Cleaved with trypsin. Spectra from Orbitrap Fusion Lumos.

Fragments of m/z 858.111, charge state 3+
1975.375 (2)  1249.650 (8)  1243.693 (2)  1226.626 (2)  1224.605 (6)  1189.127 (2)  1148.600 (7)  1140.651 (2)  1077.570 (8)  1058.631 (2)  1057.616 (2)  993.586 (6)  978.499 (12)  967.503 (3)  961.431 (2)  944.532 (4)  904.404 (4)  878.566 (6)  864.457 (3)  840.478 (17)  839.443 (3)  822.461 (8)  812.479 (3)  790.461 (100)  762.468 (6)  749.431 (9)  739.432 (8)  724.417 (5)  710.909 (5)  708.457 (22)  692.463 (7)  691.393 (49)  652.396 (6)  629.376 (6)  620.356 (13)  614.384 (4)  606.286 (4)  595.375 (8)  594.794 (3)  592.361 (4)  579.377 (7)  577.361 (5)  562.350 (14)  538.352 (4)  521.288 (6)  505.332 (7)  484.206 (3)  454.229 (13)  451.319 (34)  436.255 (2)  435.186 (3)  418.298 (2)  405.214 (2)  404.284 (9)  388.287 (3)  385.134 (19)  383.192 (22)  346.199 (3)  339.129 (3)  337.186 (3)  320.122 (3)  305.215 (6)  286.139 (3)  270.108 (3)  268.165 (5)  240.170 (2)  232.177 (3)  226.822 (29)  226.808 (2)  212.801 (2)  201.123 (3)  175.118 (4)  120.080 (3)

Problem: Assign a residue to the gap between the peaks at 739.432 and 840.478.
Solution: The difference is 101.046, which corresponds to threonine (T), residue mass 101.048.

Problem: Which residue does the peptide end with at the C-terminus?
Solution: The residue is arginine (R).

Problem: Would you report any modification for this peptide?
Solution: Yes. Modification list: a TMTpro tag on the N-terminus.

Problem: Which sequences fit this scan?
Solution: (tmtpro)-VTFSTPDGDVTAVNDLNFSLR (confidence 99%)

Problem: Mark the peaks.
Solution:
175.118,y1
749.431,y6
864.457,y7
978.499,y8
1077.570,y9
1148.600,y10
1249.650,y11
404.284,b1
505.332,b2
652.396,b3
739.432,b4
840.478,b5
1224.605,b9
822.461,b5-H2O
812.479,a5
120.080,Imm-F
305.215,cleaved tag

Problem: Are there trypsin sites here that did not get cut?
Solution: None were missed.

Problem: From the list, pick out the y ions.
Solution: y1, y6, y7, y8, y9, y10 and y11.

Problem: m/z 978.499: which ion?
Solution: For m/z 978.499, the assignment is y8: the last 8 residues (NDLNFSLR), charge 1+.